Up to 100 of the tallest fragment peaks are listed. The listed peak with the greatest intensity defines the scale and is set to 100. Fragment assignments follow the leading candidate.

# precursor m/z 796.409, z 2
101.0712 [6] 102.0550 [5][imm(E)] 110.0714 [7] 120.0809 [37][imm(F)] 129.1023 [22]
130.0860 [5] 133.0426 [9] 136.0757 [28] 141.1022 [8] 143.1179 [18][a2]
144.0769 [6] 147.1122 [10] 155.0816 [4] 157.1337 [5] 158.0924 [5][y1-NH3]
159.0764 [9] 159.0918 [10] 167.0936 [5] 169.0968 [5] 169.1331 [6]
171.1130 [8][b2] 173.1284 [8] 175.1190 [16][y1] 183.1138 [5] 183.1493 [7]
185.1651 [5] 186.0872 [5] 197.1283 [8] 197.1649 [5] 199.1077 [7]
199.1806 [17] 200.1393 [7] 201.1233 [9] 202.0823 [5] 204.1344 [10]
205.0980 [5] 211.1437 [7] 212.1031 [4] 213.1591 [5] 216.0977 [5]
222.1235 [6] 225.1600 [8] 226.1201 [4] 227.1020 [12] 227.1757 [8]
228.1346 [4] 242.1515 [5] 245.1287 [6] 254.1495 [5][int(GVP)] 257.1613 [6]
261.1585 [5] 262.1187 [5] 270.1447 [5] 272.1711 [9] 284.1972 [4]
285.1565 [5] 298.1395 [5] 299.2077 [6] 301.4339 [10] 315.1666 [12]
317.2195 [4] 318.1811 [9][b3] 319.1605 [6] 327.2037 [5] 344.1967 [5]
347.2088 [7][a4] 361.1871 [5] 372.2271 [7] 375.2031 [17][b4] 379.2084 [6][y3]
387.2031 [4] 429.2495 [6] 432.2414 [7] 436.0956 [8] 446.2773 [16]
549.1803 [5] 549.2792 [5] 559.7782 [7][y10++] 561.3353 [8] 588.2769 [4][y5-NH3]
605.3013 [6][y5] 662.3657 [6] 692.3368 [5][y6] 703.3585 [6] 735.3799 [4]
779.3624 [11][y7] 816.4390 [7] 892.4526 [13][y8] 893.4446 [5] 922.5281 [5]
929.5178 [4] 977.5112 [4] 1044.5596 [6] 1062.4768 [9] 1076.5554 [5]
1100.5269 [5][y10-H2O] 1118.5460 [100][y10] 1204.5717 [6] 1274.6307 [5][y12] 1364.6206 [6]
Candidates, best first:
#1 GLFGVPELSSPEGFR: 0.99
Modifications: none
Elemental formula: C73H110N18O22
Monoisotopic mass: 1590.8042 Da
Backbone bonds with an ion: 10 of 14
Source protein: Mitochondrial intermediate peptidase (MIPEP, A0A9L0TCU3)
Protein positions: 64-78
Protein's organism: Equus caballus
Order not fixed by the main ion series: G1-L2, P6-E7, P11-E12, G13-F14

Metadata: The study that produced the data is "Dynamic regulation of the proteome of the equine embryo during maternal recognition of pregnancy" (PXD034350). The origin of the sample is Equus caballus. The sample: material: embryo (conceptus). For digestion, trypsin was used. Which instrument and fragmentation? Q Exactive HF and HCD.